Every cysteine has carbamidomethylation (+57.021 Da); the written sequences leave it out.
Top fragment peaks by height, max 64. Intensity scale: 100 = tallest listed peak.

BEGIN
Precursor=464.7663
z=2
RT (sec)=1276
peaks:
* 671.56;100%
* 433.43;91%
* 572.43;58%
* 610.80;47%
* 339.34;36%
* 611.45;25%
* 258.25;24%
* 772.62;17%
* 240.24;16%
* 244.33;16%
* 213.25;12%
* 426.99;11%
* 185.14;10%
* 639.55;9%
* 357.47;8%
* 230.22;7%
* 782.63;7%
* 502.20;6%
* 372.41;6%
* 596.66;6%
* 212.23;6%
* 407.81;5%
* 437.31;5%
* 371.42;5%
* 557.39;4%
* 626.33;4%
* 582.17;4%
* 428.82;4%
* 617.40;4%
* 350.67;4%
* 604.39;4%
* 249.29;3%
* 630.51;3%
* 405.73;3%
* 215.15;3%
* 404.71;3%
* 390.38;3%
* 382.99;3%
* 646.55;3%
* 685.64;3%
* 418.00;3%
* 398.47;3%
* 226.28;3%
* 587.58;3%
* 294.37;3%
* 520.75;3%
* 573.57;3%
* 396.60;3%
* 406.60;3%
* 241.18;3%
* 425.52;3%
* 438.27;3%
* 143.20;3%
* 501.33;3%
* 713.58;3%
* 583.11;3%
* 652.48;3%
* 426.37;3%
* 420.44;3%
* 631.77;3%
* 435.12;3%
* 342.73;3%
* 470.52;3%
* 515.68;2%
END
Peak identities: y2 or b2 = 244.33, b3-H2O or y3-H2O = 339.34, y5 or b5 = 572.43
Peptide call: QDIKSIPK [possible]; alternatively DGAKPLSLK [unlikely]
Measured neutral mass: 927.518 Da

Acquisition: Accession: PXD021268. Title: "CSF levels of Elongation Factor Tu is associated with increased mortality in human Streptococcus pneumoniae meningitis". Sample species: Homo sapiens. Sample conditions: material: cerebrospinal fluid; clinical group: pneumococcal meningitis; time: hospital admission, before antibiotics. Proteins were cut into peptides with trypsin. Instrument used: LTQ Orbitrap. Fragmentation used: CID. Fragment masses are of low resolution, good to about 0.5 m/z.